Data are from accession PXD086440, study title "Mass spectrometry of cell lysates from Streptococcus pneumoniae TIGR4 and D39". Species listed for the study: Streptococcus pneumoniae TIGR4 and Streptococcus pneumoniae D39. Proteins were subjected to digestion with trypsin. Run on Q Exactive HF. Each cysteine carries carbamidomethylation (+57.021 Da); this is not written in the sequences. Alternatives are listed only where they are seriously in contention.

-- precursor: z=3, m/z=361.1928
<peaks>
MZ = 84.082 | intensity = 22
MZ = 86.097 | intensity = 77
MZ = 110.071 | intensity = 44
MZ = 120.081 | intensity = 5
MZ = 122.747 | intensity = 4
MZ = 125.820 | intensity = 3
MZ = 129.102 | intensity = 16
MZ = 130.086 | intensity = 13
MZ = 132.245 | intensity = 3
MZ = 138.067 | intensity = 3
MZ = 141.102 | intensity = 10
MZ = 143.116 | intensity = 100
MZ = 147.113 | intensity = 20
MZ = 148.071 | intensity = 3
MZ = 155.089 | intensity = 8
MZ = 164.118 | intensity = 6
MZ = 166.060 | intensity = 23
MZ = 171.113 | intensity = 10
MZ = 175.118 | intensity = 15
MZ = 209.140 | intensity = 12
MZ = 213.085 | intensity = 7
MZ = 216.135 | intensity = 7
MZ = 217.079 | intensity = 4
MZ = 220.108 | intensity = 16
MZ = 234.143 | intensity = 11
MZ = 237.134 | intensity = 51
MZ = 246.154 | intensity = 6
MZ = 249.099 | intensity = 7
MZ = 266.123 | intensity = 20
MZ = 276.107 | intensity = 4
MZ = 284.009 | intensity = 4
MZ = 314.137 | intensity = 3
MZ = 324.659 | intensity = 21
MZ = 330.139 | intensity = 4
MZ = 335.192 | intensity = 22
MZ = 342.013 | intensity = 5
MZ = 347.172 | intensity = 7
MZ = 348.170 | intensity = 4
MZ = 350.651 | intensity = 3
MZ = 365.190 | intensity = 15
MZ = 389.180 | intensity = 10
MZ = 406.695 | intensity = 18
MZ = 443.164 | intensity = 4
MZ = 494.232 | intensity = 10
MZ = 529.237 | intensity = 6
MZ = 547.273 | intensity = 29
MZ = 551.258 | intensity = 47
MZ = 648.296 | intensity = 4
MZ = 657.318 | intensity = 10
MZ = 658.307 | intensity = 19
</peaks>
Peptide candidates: {"GLVHQPDTSK": "99%"}
Chemical formula: C46H76N14O16
Theoretical neutral mass: 1080.5564 Da
Precursor mass error: +0.2 ppm
Explained intensity: 68%
Source protein: Phospho-2-dehydro-3-deoxyheptonate aldolase (SPD_1510, A0A0H2ZNQ6)
Residues: 100-109
Taxon: Streptococcus pneumoniae
Neutral mass: 1080.557 Da
Residues the ladder does not order: G1-L2, H4-Q5, P6-D7
Marked peaks: 147.113 = y1, 234.143 = y2, 335.192 = y3, 547.273 = y5, 406.695 = y7^2+, 171.113 = b2, 129.102 = y1-18, 130.086 = y1-17, 216.135 = y2-18, 657.318 = y6-18, 658.307 = y6-17, 365.190 = b7-18^2+, 143.116 = a2, 209.140 = int(VH-28), 213.085 = int(PD), 237.134 = int(VH), 266.123 = int(HQ), 314.137 = int(PDT), 84.082 = immonium K-17, 86.097 = immonium L/I, 110.071 = immonium H